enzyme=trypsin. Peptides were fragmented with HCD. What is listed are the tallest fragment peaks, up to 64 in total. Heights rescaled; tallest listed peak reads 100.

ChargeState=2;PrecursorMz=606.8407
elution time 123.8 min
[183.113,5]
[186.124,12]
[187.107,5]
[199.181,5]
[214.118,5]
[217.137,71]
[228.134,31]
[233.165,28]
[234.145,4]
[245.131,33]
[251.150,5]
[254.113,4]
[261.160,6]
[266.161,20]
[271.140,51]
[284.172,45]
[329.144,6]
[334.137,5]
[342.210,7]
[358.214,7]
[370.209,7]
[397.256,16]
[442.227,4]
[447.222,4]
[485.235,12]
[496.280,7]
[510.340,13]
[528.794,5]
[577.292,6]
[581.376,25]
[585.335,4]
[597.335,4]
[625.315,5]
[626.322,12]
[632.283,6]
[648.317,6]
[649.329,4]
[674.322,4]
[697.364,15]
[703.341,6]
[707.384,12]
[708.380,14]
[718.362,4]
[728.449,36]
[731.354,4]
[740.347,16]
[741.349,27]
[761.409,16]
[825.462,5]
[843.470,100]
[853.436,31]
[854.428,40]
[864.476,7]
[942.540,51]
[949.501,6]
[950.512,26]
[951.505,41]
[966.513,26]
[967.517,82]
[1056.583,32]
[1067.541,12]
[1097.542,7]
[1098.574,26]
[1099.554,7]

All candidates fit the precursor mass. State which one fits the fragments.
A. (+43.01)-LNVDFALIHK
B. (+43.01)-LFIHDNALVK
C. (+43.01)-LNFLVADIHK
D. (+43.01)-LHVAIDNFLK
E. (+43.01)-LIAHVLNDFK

Chosen: A ((+43.01)-LNVDFALIHK). b and y ion matches: 13 for A, 4 for B, 6 for C, 2 for D and 2 for E.

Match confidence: very strong
Matched peaks: 284.17 is y2 +HK; 397.26 is y3 +I; 510.34 is y4 +L; 581.38 is y5 +A; 728.45 is y6 +F; 843.47 is y7 +D; 942.54 is y8 +V; 1056.58 is y9 +N; 528.79 is y9(2+); 271.14 is b2 +(+43.01)-LN; 370.21 is b3 +V; 485.24 is b4 +D; 703.34 is b6 +FA; 266.16 is y2-H2O; 825.46 is y7-H2O; 254.11 is b2-NH3; 342.21 is a3; 329.14 is internal NVD; 334.14 is internal DFA; 447.22 is internal DFAL